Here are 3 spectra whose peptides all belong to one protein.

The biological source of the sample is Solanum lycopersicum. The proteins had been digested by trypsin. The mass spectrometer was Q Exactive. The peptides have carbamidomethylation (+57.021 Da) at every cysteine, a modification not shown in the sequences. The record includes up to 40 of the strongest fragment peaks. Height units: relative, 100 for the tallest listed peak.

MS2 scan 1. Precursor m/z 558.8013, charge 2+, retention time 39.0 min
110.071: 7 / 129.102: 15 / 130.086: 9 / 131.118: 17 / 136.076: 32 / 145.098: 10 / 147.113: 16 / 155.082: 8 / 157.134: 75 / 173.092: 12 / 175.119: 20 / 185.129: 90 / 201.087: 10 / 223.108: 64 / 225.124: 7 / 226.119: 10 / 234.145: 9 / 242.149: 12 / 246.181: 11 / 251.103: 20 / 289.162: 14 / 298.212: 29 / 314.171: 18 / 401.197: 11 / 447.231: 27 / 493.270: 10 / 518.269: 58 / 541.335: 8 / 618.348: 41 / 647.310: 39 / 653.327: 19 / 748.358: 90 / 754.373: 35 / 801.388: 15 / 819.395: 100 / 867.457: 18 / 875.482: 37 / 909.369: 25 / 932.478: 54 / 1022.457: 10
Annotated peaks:
145.10: internal AT-CO
155.08: internal AT-H2O
157.13: a2
173.09: internal AT
175.12: y1
185.13: b2
201.09: internal EA
289.16: y2
298.21: b3
401.20: y8-H2O++
447.23: y4
518.27: y5
647.31: y6
748.36: y7
801.39: y8-H2O
819.40: y8
932.48: y9
Candidates:
  ALLATEAGTNR [90%]

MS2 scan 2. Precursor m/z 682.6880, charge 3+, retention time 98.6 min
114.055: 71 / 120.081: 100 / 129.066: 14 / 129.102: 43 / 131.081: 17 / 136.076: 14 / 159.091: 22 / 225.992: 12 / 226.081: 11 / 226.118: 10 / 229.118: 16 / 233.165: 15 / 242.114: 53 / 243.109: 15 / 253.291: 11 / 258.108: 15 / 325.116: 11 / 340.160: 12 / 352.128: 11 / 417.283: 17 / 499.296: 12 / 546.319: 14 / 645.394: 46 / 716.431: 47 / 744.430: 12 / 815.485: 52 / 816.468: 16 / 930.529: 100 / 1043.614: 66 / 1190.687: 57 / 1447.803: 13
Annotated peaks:
114.06: b1
120.08: F immonium
129.10: y1-H2O
229.12: internal VE
242.11: b2
243.11: internal QN
258.11: internal EQ
417.28: y4
546.32: y5
645.39: y6
716.43: y7
930.53: y9
1043.61: y10
1190.69: y11
1447.80: y13
Candidates:
  (ac)-AQNGSVEQFLDVAVEAAKK [99%]

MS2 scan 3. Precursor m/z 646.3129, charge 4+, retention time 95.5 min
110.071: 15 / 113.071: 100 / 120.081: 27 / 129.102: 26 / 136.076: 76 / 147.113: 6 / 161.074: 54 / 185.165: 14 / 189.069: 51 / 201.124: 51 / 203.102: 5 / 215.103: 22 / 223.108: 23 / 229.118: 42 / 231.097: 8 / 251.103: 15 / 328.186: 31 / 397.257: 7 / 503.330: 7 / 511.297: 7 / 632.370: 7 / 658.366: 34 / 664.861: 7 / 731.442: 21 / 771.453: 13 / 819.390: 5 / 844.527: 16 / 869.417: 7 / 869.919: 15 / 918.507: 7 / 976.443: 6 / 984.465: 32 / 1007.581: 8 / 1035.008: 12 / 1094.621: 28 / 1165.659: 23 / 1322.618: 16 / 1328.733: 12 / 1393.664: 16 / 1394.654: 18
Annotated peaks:
110.07: H immonium
120.08: F immonium
129.10: y1-H2O
147.11: y1
161.07: a2
189.07: b2
328.19: internal VDL
397.26: y3
511.30: y4
658.37: y5
771.45: y6
869.42: y14++
918.51: y7
984.47: y16++
1322.62: y10
1393.66: y11
Candidates:
  GMVDLVTETDKACEDFIFNHLK [99%]
Another precursor seems to contribute: YSMDLYASYIVESLRK/3 at m/z 646.66, with b2 251.10, y4 503.33, y5 632.37, y6 731.44, y7 844.53, y9 1094.62, y10 1165.66

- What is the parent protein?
  Inositol monophosphatase 3 (IMP3, P54928).

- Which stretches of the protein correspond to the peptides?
  AQNGSVEQFLDVAVEAAKK (2-20), GMVDLVTETDKACEDFIFNHLK (39-60), ALLATEAGTNR (158-168).

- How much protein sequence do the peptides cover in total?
  19%, that is 52 of 268 residues.